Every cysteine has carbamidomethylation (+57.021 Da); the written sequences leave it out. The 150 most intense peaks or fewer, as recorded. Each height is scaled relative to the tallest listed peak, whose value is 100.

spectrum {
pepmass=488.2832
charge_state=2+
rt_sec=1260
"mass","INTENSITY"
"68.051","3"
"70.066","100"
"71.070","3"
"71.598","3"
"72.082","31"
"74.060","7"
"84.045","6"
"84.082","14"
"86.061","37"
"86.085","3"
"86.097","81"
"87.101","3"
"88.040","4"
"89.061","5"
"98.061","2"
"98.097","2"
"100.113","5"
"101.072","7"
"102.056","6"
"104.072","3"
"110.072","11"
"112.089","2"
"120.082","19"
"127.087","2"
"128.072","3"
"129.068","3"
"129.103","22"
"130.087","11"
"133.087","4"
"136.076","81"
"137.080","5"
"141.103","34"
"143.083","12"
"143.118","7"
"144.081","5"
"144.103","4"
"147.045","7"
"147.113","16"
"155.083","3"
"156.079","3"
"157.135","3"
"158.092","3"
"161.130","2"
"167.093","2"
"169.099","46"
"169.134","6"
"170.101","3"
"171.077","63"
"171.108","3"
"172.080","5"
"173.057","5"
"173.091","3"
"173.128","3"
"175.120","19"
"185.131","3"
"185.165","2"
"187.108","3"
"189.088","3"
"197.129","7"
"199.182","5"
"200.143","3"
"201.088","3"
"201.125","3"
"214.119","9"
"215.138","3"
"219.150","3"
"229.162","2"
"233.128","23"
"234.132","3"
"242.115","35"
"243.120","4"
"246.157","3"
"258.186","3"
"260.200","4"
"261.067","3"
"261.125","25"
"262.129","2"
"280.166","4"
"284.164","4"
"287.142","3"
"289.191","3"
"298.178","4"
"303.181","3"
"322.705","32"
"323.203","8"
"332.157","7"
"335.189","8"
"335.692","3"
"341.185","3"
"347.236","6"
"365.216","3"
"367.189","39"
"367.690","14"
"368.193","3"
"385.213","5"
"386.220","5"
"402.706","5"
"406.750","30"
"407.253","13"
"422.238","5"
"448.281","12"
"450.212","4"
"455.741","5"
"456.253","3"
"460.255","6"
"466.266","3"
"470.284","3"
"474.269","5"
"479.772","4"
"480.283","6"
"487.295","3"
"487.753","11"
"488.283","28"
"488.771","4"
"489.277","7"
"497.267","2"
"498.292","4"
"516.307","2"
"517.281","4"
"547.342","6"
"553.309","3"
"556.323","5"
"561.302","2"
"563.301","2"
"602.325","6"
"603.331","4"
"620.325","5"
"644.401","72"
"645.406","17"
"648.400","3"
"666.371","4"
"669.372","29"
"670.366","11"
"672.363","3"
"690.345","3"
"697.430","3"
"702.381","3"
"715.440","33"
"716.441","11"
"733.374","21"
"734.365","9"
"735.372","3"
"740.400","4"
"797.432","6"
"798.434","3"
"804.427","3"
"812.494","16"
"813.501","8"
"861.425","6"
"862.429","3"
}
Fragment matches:
147.113 y1
260.200 y2
347.236 y3
448.281 y4
547.342 y5
644.401 y6
322.705 y6^2+
715.440 y7
812.494 y8
406.750 y8^2+
261.125 b2
129.103 y1-18
130.087 y1-17
697.430 y7-18
233.128 a2
479.772 precursor-17^2+
488.283 precursor^2+
141.103 int. PA-28
169.099 int. PA
169.134 int. PV-28
171.077 int. TS-18
173.128 int. VT-28
189.088 int. TS
197.129 int. PV
201.125 int. VT
280.166 int. PVT-18
298.178 int. PVT
385.213 int. PVTS
466.266 int. PAPVT
498.292 int. PVTSL
70.066 Imm-P
72.082 Imm-V
74.060 Imm-T
84.082 Imm-K-17
86.097 Imm-L/I
136.076 Imm-Y
71.070 Imm-P isotope
87.101 Imm-L/I isotope
137.080 Imm-Y isotope
170.101 int. PA isotope
172.080 int. TS-18 isotope
234.132 a2 isotope
262.129 b2 isotope
323.203 y6^2+ isotope
407.253 y8^2+ isotope
645.406 y6 isotope
716.441 y7 isotope
813.501 y8 isotope
Putative IDs:
* YPAPVTSLK (confidence 0.99)
Molecular formula: C46H74N10O13 | Calculated monoisotopic mass: 974.5437 Da | Explained intensity: 60% | Protein match: Dimethylglycine dehydrogenase, mitochondrial (DMGDH, Q9UI17) | Protein's organism: Homo sapiens | Order taken from the database: none

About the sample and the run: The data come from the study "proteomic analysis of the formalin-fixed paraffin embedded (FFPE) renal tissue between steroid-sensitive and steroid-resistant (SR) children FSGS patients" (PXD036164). Species sampled: Homo sapiens. Digestion enzyme: trypsin. For these measurements the instrument was Q Exactive HF and fragmentation was done by HCD.